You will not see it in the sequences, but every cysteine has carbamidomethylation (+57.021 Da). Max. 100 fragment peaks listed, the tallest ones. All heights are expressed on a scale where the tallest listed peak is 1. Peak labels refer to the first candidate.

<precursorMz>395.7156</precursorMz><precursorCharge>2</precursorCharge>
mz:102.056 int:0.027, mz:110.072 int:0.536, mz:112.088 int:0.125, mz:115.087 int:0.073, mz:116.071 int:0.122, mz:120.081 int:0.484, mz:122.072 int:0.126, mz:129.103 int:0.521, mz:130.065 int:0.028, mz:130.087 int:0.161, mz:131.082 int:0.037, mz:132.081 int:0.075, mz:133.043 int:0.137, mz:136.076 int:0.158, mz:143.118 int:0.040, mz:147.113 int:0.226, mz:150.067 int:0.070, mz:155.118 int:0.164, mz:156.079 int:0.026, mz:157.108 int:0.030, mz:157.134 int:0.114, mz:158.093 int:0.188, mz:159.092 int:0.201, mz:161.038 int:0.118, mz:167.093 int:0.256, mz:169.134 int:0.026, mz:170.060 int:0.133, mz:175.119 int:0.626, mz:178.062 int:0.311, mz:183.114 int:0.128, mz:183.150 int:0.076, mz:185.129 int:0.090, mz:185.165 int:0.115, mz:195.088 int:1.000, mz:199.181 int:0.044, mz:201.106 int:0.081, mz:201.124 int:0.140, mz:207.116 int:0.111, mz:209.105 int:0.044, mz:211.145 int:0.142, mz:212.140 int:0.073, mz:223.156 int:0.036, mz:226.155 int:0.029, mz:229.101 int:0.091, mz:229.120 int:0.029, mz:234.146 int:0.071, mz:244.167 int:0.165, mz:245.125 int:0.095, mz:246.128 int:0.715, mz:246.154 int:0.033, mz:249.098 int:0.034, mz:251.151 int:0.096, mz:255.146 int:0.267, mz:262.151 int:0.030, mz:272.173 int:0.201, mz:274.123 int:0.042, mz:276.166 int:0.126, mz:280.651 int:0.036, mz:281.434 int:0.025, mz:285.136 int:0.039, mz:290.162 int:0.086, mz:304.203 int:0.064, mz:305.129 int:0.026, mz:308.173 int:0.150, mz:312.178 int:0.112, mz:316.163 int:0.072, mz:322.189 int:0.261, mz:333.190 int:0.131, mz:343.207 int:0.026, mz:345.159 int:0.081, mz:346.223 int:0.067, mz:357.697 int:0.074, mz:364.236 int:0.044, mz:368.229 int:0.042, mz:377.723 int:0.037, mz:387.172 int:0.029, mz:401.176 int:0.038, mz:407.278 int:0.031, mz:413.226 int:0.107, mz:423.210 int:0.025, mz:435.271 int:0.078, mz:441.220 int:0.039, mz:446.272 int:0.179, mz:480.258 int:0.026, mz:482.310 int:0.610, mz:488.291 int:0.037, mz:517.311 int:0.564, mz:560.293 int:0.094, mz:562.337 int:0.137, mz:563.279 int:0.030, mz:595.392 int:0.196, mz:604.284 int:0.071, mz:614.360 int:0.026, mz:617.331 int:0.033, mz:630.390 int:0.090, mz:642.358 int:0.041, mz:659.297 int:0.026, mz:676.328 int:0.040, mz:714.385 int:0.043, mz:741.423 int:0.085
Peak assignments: 175.119 = y1 +R, 262.151 = y2 +S, 333.190 = y3 +A, 446.272 = y4 +L, 517.311 = y5 +A, 630.390 = y6 +L, 274.123 = b2 +CL, 345.159 = b3 +A, 157.108 = y1-H2O, 158.093 = y1-NH3, 245.125 = y2-NH3, 316.163 = y3-NH3, 133.043 = a1, 246.128 = a2, 112.088 = imm(R-NH3)
Possible identities:
1. CLALASR	almost certain
Formula: C32H59N11O10S | Calculated monoisotopic mass: 789.4167 Da | Precursor mass error: -0.1 ppm | Explained intensity: 23% | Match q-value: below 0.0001 | Protein: Nucleoporin Nup44 (NCU02473, Q7SG91) | Taxon: Neurospora crassa

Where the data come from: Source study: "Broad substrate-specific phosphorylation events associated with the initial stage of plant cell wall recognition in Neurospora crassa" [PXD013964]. Species: Neurospora crassa. The sample: strain: FGSC 2489; genotype: wild type; medium: Vogel's salts, pre-grown on 2% sucrose; treatment: cellobiose; dose: 0.5%; time: 2 minute. The peptides come from proteins digested with trypsin. Spectrometer: Q Exactive.